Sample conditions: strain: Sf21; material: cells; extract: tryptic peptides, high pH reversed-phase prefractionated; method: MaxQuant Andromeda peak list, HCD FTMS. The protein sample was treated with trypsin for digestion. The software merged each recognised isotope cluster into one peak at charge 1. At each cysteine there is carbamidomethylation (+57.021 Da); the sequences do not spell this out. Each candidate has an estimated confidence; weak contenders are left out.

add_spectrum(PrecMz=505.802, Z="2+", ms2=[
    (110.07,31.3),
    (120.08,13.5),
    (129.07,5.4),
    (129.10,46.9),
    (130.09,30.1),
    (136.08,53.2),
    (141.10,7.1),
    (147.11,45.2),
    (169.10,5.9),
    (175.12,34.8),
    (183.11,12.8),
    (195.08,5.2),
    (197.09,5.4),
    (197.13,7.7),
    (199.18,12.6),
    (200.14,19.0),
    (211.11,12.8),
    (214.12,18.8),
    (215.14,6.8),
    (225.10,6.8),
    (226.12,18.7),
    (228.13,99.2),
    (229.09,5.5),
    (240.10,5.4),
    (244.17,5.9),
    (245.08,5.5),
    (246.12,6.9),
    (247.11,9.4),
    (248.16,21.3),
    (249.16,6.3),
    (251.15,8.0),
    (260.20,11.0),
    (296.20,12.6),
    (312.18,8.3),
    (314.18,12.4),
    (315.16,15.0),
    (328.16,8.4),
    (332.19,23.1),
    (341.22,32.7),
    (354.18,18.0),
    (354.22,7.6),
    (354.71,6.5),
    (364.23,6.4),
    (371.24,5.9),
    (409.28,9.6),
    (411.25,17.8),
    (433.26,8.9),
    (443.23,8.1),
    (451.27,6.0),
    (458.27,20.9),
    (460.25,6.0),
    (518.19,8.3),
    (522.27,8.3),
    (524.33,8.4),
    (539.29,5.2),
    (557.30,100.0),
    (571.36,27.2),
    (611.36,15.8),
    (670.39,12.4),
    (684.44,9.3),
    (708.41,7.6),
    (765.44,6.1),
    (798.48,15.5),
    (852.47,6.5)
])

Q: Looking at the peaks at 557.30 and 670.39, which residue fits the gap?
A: The separation is 113.09, consistent with leucine or isoleucine (L/I) at residue mass 113.08.

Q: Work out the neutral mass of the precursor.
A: 1009.589 Da, calculated as (m/z − 1.00728) × 2.

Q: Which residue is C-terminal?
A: Lysine, symbol K.

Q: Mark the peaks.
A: 147.11: y1 +K; 332.19: y3 +QG; 460.25: y4 +Q; 557.30: y5 +P; 670.39: y6 +I; 228.13: b2 +IN; 341.22: b3 +L; 129.10: y1-H2O; 130.09: y1-NH3; 314.18: y3-H2O; 315.16: y3-NH3; 443.23: y4-NH3; 211.11: b2-NH3; 200.14: a2; 354.18: internal-PQQ

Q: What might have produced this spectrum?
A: INLIPQQGK (99%)